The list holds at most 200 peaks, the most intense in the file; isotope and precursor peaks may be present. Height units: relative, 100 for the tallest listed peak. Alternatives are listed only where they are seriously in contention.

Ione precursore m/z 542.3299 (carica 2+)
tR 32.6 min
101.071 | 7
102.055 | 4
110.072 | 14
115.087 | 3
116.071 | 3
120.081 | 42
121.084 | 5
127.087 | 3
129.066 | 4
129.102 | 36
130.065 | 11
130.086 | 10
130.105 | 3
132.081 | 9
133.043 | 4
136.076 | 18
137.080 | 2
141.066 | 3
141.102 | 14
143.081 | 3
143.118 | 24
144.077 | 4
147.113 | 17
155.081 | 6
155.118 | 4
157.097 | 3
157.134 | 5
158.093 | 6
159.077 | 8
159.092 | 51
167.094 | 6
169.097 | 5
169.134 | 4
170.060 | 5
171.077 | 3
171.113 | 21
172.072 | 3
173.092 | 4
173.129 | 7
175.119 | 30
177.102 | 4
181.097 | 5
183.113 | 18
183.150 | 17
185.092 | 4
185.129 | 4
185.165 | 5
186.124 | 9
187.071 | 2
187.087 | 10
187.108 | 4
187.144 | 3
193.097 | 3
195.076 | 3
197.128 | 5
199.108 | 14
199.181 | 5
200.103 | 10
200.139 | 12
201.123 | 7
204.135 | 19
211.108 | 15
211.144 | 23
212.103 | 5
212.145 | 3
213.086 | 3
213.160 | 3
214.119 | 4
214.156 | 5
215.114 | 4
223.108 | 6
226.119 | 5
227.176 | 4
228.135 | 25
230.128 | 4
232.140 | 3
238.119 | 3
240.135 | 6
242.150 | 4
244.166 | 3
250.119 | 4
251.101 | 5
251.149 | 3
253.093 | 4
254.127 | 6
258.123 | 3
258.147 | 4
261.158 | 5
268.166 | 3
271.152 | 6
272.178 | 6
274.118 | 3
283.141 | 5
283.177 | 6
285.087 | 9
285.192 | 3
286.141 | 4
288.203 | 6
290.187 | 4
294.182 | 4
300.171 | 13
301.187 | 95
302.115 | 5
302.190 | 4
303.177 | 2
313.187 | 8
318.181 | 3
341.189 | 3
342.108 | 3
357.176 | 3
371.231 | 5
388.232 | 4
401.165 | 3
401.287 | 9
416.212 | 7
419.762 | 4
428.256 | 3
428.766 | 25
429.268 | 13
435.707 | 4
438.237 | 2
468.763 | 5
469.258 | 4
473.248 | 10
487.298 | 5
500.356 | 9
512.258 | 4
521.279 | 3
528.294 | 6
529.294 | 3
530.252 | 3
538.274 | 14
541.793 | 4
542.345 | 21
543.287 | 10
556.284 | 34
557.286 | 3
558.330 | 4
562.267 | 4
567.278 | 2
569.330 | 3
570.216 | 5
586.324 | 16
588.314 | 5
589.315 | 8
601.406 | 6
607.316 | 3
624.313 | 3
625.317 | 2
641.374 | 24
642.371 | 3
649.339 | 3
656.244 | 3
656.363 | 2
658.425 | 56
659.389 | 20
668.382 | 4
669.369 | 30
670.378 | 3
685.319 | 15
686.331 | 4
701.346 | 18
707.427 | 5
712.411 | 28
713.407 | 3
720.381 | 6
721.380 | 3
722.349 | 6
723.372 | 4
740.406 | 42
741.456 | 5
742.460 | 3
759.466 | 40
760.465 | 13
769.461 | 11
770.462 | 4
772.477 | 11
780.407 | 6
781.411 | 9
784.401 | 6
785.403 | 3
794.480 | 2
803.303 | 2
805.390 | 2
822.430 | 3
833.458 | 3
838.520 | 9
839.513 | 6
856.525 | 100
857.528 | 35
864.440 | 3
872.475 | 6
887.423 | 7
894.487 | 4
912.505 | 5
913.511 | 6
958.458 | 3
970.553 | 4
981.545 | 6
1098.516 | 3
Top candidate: INPTGTVLLR
How sure: confident
Modified residues: none | Calculated mass: 1082.6448 Da | Cleavages seen: 8 of 9 | Protein match: Alpha-galactosidase (GLA, A0A9L0SJG7) | Protein's organism: Equus caballus | Measured neutral mass: 1082.645 Da
Identified fragments:
m/z 175.119: y(1)
m/z 288.203: y(2)
m/z 401.287: y(3)
m/z 500.356: y(4)
m/z 601.406: y(5)
m/z 658.425: y(6)
m/z 759.466: y(7)
m/z 856.525: y(8)
m/z 428.766: y(8)++
m/z 228.135: b(2)
m/z 158.093: y(1)-NH3
m/z 741.456: y(7)-H2O
m/z 371.231: y(7)-H2O++
m/z 838.520: y(8)-H2O
m/z 419.762: y(8)-H2O++
m/z 211.108: b(2)-NH3
m/z 567.278: b(6)-NH3
m/z 200.139: a(2)
m/z 240.135: internal GTV-H2O
m/z 258.147: internal GTV
m/z 357.176: internal PTGT
m/z 569.330: internal PTGTVL
m/z 429.268: y(8)++ isotope
m/z 742.460: y(7)-H2O isotope
m/z 760.465: y(7) isotope
m/z 857.528: y(8) isotope

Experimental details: The origin of the sample is Equus caballus. The digestion used trypsin. Peptides were fragmented with HCD and the spectra were recorded on Q Exactive HF.